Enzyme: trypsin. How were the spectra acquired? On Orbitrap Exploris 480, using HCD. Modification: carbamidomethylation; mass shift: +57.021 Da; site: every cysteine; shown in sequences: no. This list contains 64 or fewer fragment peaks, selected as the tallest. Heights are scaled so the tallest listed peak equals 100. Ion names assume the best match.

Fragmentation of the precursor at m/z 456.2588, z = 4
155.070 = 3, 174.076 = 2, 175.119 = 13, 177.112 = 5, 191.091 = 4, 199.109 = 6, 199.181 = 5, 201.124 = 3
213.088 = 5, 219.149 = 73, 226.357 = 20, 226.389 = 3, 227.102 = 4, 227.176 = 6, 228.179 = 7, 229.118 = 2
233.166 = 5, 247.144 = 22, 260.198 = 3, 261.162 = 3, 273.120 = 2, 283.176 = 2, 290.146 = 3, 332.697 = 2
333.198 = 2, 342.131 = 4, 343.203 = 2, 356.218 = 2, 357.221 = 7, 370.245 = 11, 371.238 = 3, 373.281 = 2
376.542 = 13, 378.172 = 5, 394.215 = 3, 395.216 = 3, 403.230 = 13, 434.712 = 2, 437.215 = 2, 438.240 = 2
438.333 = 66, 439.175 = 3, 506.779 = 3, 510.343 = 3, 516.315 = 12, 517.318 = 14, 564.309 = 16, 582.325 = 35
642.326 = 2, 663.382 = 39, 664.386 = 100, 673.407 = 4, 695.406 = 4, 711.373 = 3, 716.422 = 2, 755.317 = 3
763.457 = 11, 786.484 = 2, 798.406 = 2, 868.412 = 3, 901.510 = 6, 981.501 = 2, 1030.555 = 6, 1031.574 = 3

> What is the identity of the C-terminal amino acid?
K = lysine.

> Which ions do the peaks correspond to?
177.11 is b4-NH3^2, 260.20 is y2, 370.25 is b4, 373.28 is y3, 376.54 is y9^3, 506.78 is y8-H2O^2, 510.34 is y4, 564.31 is y9^2, 582.33 is b6, 673.41 is y5, 695.41 is b7, 786.48 is y6, 901.51 is y7, 1030.56 is y8

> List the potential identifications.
{"KGLAPDLPEDLYHLIK": "almost certain, 99%"}

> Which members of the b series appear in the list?
b4, b6 and b7.